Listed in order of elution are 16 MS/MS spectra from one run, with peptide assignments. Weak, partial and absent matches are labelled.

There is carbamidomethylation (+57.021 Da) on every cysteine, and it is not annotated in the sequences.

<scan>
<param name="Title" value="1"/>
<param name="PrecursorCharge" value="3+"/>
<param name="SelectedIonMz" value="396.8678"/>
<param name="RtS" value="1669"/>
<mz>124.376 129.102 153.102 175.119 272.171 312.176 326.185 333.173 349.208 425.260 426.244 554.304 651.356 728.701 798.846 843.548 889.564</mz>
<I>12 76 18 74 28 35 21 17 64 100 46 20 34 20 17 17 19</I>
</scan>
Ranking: {"NKKS[Phospho]PEIHR": "95%"}
Modifications: phosphorylation on S4 | Explained intensity: 46% | Source protein: Thyroid hormone receptor-associated protein 3 (THRAP3, Q9Y2W1)
Peaks accounted for: y3 (425.26) | y1 (175.12) | y2 (312.18) | y5 (651.36) | y5++ (326.19) | y4 (554.30)

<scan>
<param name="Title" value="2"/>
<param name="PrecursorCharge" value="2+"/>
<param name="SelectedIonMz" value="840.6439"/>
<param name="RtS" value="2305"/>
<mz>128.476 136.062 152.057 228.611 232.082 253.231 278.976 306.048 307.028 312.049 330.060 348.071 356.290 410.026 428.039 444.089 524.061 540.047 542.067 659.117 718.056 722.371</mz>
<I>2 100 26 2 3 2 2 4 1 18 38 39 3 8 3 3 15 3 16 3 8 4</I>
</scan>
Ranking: unknown

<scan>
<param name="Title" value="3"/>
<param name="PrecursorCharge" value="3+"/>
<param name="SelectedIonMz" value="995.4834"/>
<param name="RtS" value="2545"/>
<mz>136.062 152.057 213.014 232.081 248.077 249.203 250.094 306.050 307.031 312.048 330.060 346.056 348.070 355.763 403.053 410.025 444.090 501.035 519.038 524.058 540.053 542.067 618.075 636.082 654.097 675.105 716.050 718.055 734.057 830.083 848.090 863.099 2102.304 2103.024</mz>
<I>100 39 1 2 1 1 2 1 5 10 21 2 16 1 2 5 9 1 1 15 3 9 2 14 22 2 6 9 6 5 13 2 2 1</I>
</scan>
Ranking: no confident match

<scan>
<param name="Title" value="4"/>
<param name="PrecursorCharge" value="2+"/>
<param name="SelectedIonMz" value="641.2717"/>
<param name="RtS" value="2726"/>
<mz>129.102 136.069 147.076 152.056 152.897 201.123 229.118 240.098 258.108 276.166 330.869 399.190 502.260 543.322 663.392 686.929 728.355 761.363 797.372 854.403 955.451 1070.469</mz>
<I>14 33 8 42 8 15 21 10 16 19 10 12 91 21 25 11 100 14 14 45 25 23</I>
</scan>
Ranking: {"LDTGS[Phospho]PEPETR": "99%"}
Modifications: phosphorylation on S5 | Explained intensity: 63% | Source protein: Little elongation complex subunit 1 (ICE1, Q9Y2F5)
Peaks accounted for: y6 (728.36) | y4 (502.26) | y8-H3PO4 (854.40) | y9-H3PO4 (955.45) | y10-H3PO4 (1070.47) | b2 (229.12) | y2 (276.17) | a2 (201.12) | y7-H3PO4 (797.37) | y7-H3PO4++ (399.19)

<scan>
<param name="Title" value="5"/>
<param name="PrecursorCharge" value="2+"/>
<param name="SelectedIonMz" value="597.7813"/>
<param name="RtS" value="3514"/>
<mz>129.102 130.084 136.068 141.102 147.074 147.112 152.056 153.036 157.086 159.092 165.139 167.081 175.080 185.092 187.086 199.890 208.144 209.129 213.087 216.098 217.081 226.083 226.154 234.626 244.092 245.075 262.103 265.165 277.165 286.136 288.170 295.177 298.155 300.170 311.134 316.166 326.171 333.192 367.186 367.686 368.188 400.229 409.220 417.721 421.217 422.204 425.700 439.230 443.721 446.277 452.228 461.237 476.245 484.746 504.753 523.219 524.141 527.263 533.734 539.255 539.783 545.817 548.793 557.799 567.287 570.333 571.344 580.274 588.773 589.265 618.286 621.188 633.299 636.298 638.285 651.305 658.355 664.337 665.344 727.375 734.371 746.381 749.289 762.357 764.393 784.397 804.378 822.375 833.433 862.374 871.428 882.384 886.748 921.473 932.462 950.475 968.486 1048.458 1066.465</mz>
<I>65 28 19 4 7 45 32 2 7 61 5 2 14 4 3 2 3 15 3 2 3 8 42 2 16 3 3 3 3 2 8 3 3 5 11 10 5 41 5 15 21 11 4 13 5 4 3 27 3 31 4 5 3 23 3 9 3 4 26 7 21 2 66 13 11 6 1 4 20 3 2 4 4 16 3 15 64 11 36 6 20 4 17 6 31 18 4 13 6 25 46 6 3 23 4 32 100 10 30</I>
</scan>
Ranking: {"KPSGS[Phospho]PDLWK": "99%"}
Modifications: phosphorylation on S5 | Explained intensity: 65% | Source protein: Chromosome alignment-maintaining phosphoprotein 1 (CHAMP1, Q96JM3)
Peaks accounted for: y9-H3PO4 (968.49) | p-H3PO4++ (548.79) | y1-H2O (129.10) | y5 (658.36) | imm. W (159.09) | y8-H3PO4 (871.43) | y1 (147.11) | b2 (226.15) | y2 (333.19) | b9-H3PO4 (950.48) | b8-H3PO4 (764.39) | y3 (446.28) | y9 (1066.47) | y1-NH3 (130.08) | b5-H3PO4 (439.23) | y9++ (533.73) | b8 (862.37) | y9-H3PO4++ (484.75) | p-H2O++ (588.77) | y7-H3PO4 (784.40) | b7 (749.29) | b2-NH3 (209.13) | b7-H3PO4 (651.31) | y2-NH3 (316.17) | b9 (1048.46) | y6-H3PO4 (727.38) | y7 (882.38) | int LW (300.17) | int PDL (326.17) | int PSGS[Phospho]PD (621.19) | int PS (185.09) | p-NH3++ (589.27) | b2-H2O (208.14) | b3-H2O (295.18) | int PD (213.09) | int PS-H2O (167.08)

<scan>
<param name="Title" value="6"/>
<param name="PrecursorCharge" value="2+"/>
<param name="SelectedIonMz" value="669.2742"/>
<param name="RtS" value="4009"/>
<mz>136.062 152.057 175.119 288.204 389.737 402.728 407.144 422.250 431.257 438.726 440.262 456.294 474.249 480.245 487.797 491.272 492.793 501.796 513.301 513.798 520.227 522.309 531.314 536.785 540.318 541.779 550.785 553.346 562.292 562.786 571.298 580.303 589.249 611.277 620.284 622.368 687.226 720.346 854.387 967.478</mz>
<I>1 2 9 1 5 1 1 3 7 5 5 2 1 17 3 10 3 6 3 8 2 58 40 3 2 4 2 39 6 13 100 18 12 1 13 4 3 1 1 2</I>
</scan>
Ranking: unidentified

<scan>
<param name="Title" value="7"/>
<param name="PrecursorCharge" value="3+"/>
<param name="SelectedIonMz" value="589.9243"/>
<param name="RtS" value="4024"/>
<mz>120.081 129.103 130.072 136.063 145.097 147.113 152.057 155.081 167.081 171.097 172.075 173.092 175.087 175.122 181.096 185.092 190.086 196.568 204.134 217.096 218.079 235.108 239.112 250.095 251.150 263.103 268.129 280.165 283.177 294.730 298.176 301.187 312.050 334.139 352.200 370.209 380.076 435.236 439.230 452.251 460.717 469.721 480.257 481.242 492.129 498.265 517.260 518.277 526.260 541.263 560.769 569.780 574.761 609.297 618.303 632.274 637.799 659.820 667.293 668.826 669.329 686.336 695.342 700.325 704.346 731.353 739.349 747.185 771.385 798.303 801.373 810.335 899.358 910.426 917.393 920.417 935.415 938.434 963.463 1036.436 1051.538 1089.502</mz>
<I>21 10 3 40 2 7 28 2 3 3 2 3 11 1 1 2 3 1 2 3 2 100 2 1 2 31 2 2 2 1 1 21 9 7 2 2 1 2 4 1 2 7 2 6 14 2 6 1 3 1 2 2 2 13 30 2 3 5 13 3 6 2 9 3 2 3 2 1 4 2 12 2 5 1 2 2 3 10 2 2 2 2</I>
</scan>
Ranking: {"DFATPSLHTSDQS[Phospho]PGK": "95%"}
Modifications: phosphorylation on S13 | Explained intensity: 59% | Source protein: E3 ubiquitin-protein ligase RNF213 (RNF213, Q63HN8)
Peaks accounted for: a2 (235.11) | b2 (263.10) | y12-H3PO4++ (618.30) | imm. F (120.08) | y3 (301.19) | y12++ (667.29) | y8-H3PO4 (801.37) | y9-H3PO4 (938.43) | y1-H2O (129.10) | y9-H3PO4++ (469.72) | b3 (334.14) | y1 (147.11) | y8 (899.36) | int SLHT (439.23) | y10-H3PO4++ (526.26) | int AT (173.09) | int PS-H2O (167.08) | y7-H3PO4 (700.33) | y13-H3PO4++ (668.83) | int PSL-H2O (280.17) | int PSLH (435.24) | y11-H3PO4++ (569.78) | int PS (185.09) | y5-H3PO4 (498.27) | int AT-CO (145.10) | int LH (251.15) | int PG (155.08) | y2 (204.13) | y14-H3PO4++ (704.35) | y7 (798.30) | int HT (239.11) | int LHT (352.20) | y3-H2O (283.18) | y4-H3PO4 (370.21) | int PSL (298.18)

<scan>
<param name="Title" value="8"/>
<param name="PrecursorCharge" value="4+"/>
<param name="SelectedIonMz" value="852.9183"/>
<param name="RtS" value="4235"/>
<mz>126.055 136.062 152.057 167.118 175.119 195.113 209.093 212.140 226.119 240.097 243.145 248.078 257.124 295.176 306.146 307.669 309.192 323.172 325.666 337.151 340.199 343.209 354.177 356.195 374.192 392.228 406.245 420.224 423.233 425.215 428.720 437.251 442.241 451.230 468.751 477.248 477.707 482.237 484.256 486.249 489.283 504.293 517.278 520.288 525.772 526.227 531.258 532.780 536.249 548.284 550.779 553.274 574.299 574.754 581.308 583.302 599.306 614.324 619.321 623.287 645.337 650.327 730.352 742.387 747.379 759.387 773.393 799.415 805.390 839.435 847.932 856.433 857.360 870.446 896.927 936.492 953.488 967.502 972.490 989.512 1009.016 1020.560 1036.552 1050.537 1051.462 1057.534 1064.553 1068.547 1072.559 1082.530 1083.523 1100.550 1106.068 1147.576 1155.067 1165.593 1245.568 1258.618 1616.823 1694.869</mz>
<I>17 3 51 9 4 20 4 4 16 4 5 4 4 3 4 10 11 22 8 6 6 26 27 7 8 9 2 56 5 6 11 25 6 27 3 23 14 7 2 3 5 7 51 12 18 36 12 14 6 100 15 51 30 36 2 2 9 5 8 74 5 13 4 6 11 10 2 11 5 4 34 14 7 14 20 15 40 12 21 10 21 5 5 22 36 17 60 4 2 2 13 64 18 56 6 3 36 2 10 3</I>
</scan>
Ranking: {"APQQQPPPQQPPPPQPPPQQPPPPPSYS[Phospho]PAR": "70%", "APQQQPPPQQPPPPQPPPQQPPPPPS[Phospho]YSPAR": "25%"}
Localization is not certain.
Source protein: Heterogeneous nuclear ribonucleoprotein U-like protein 1 (HNRNPUL1, Q9BUJ2)
Peaks accounted for under the best match: int PPPQQ (548.28) | y11++ (623.29) | b10 (1100.55) | int QPPP (420.22) | int PPPPQ (517.28) | b5 (553.27) | y9-H3PO4 (953.49) | y9 (1051.46) | y11 (1245.57) | y16-H3PO4++ (847.93) | y11-H3PO4++ (574.30) | int PQQ (354.18) | int QQPP (451.23) | y3 (343.21) | y9-H3PO4++ (477.25) | y10-H3PO4 (1050.54) | int QPP (323.17) | b9 (972.49) | y19-H3PO4++ (1009.02) | y16++ (896.93) | int PP (195.11) | y21-H3PO4++ (1106.07) | y10-H3PO4++ (525.77) | int PQ (226.12) | y8++ (477.71) | y8-H3PO4 (856.43) | b10-NH3 (1083.52) | b6 (650.33) | y15-H3PO4++ (799.42) | b7 (747.38) | y8-H3PO4++ (428.72) | y7-H3PO4 (759.39) | b15 (1616.82) | int PP-CO (167.12) | int PQQQ (482.24) | y7 (857.36) | y21++ (1155.07) | b4 (425.22) | b5-NH3 (536.25) | int PPPQQP (645.34) | y1 (175.12) | b7-NH3 (730.35) | int QQ (257.12) | y16-H3PO4 (1694.87) | b10-H2O (1082.53) | a10 (1072.56)

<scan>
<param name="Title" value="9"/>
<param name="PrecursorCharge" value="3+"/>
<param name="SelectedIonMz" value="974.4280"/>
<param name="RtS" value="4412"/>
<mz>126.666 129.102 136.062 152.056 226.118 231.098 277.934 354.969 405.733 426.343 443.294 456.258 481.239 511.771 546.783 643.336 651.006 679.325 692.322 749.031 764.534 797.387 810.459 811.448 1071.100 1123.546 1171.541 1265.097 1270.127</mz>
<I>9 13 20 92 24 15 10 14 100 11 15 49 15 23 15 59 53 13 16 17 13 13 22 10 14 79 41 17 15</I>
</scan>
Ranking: {"APSPQPGPGPICPDS[Phospho]PPS[Phospho]PDPTRPPSR": "55%"}
Peaks accounted for: y7++ (405.73) | y12-H3PO4++ (643.34) | y4 (456.26) | y10-H2O (1171.54) | int PQ (226.12) | y9++ (511.77) | y7 (810.46) | y12++ (692.32) | b5 (481.24)

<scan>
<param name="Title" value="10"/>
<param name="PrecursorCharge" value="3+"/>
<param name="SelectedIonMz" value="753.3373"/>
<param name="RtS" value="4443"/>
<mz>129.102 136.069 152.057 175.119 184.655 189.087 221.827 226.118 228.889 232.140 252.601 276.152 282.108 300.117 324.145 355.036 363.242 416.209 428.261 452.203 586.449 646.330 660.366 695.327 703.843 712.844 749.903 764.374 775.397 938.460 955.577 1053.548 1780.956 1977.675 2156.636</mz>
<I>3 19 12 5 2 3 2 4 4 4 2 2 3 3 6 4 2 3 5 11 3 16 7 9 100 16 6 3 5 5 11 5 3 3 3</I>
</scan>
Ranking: {"DTTVISHS[Phospho]PNTSYDTALEAR": "40%", "DTTVIS[Phospho]HSPNTSYDTALEAR": "15%", "DTT[Phospho]VISHSPNTSYDTALEAR": "15%", "DTTVISHSPNTS[Phospho]YDTALEAR": "10%"}
Localization is not certain.
Peaks accounted for under the best match: y13-H3PO4++ (703.84) | y6 (660.37) | y1 (175.12) | y7 (775.40) | y8 (938.46) | b3-H2O (300.12) | a2 (189.09)

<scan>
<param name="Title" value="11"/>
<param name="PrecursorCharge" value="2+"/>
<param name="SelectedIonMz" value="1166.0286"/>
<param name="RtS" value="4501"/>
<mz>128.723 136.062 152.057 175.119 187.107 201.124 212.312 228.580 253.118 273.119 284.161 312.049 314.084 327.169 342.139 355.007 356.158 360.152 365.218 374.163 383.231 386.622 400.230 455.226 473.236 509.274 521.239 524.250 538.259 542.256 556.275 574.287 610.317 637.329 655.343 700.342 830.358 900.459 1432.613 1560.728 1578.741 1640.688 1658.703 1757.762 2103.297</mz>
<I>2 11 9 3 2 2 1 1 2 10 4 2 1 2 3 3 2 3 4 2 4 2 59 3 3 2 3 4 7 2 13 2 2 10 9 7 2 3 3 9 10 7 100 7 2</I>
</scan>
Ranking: {"SGQSLTVPESTYT[Phospho]SIQGDPQR": "30%", "SGQSLTVPES[Phospho]TYTSIQGDPQR": "25%", "SGQSLTVPEST[Phospho]YTSIQGDPQR": "20%", "SGQSLTVPESTY[Phospho]TSIQGDPQR": "20%"}
Localization is not certain.
Source protein: Phosphoprotein associated with glycosphingolipid-enriched microdomains 1 (PAG1, Q9NWQ8)
Peaks accounted for under the best match: y14 (1658.70) | y3 (400.23) | b6-H2O (556.28) | b3 (273.12) | b7-H2O (655.34) | y14-H3PO4 (1560.73) | y14-H2O (1640.69) | y6 (700.34) | y15 (1757.76) | y12 (1432.61) | b4-H2O (342.14) | y8 (900.46) | b5-H2O (455.23) | b4 (360.15) | b5 (473.24) | y1 (175.12) | b6 (574.29) | int SL (201.12)

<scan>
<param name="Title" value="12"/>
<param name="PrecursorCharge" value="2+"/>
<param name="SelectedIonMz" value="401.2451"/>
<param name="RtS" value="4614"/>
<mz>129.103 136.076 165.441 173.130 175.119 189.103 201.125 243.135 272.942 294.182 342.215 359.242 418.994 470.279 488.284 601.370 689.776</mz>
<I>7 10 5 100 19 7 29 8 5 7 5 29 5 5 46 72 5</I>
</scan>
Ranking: {"SLLELAR": "80%"}
Peaks accounted for: a2 (173.13) | y5 (601.37) | y4 (488.28) | y3 (359.24) | b2 (201.13) | y1 (175.12) | int LE (243.14) | y3-NH3 (342.22) | y4-H2O (470.28)

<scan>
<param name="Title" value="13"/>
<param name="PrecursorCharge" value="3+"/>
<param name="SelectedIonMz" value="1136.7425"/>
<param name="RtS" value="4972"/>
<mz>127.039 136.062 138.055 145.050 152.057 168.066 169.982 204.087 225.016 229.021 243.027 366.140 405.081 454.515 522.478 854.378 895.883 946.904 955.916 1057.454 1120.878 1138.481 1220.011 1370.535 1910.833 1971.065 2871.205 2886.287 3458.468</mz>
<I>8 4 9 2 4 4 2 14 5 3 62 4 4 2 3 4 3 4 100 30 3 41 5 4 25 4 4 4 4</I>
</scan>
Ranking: not identified

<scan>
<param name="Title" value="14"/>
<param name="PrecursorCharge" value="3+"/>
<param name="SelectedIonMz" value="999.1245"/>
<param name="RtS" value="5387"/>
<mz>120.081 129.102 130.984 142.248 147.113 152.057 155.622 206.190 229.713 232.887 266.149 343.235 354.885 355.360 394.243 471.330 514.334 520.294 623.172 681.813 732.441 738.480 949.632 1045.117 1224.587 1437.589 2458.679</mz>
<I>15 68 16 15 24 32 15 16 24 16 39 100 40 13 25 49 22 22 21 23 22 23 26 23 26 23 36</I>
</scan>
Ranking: not identified

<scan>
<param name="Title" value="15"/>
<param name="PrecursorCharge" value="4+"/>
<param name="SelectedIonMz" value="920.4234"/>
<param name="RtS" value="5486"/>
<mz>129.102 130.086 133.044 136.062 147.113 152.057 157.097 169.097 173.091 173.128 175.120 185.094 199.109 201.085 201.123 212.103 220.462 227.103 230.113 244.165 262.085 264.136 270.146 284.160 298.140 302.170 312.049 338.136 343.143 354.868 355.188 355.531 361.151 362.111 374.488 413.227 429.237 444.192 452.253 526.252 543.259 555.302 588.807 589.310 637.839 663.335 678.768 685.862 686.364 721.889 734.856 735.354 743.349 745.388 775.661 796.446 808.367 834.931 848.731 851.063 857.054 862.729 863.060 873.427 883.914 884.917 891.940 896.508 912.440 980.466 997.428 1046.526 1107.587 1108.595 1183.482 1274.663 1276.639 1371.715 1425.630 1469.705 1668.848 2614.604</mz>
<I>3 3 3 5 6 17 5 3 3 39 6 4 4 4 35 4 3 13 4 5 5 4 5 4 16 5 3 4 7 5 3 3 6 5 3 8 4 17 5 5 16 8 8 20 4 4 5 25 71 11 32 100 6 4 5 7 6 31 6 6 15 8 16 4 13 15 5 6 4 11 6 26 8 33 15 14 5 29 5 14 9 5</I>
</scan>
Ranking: unidentified

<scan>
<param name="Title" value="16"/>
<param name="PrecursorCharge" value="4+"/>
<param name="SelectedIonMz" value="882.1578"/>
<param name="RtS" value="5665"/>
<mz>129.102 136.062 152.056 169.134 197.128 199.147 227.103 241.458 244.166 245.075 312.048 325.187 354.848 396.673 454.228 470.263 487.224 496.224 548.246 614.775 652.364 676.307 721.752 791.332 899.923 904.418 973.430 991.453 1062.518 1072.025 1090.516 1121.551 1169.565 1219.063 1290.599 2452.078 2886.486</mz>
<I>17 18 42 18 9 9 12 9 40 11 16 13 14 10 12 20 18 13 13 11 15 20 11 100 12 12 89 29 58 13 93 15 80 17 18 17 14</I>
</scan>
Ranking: {"REDFQDISVPVQEDELSKVEESSEIS[Phospho]PEPK": "85%"}
Modifications: phosphorylation on S26 | Explained intensity: 74% | Source protein: Ubiquitin carboxyl-terminal hydrolase 1 (USP1, O94782)
Peaks accounted for: b6 (791.33) | b9 (1090.52) | b8-H2O (973.43) | b10-H2O (1169.57) | a9 (1062.52) | y2 (244.17) | b8 (991.45) | y4 (470.26) | b5 (676.31) | int VP-CO (169.13) | b8-H2O++ (487.22) | y1-H2O (129.10) | y6-H3PO4 (652.36) | int PVQ (325.19) | b8++ (496.22) | b4 (548.25) | int PVQE (454.23) | int PE (227.10) | b7 (904.42) | int ED (245.08) | int VP (197.13)

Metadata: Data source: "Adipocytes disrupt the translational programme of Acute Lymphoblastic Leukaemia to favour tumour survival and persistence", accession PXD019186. Taxon: Homo sapiens. Conditions of this sample: strain: Nalm-6; material: leukaemia cells isolated from co-culture; health: acute lymphoblastic leukaemia; medium: RPMI 1640 with 10% FBS; extract: phosphopeptides (TiO2 enrichment). Digestion protease: trypsin. Measurements were performed with Q Exactive as the instrument.